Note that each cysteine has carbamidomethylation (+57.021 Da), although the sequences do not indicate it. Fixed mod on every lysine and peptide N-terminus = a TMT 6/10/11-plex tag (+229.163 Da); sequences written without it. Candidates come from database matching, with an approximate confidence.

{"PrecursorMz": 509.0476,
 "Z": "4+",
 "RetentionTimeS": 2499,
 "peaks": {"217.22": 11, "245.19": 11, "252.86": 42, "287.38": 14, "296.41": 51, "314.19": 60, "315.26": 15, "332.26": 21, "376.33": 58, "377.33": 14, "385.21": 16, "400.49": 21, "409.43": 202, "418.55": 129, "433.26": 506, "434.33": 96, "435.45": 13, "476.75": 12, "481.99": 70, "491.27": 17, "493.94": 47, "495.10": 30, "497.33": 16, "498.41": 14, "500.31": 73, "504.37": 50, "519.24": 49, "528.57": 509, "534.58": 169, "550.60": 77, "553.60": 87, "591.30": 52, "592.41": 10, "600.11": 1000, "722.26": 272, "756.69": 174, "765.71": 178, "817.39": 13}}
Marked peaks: 376.33: y1, 433.26: y2, 504.37: y3, 252.86: y3²⁺, 591.30: y4, 296.41: y4²⁺, 418.55: y6²⁺, 550.60: b5²⁺, 600.11: b6²⁺, 722.26: b8²⁺, 765.71: b9²⁺, 409.43: y6-H2O²⁺, 756.69: b9-H2O²⁺, 377.33: y1+i, 434.33: y2+i, 592.41: y4+i
Best hit: KSDYFVPFSAGK, 0.99
Formula: C88[13C]12H152N17[15N]3O24
Calculated monoisotopic mass: 2032.1602 Da
Precursor neutral mass: 2032.161 Da

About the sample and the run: Taxonomy: Mus musculus. Liver proteomes from male and female mice of 58 Collaborative Cross inbred strains were profiled to study genetic and sex regulation of protein abundance and map protein QTLs. Samples were multiplexed in twelve TMT11plex sets with a pooled reference channel, each fractionated before LC-MS/MS. Liver lysed in urea/EPPS, reduced, alkylated, Lys-C/trypsin digested, TMT11plex labelled with pooled reference channel, basic pH reversed-phase fractionation (12 of 24 fractions), nanoLC on Accucore C18, Orbitrap Fusion Lumos SPS-MS3. Recorded for this sample: material: liver; strain: Collaborative Cross inbred strains (mixed); mixed: 10 Collaborative Cross mice of both sexes plus pooled reference channel. The enzyme used for digestion was trypsin. Instrument: Orbitrap Fusion Lumos (fragmentation by CID). Fragments were measured at unit resolution, so match them within 0.5 m/z.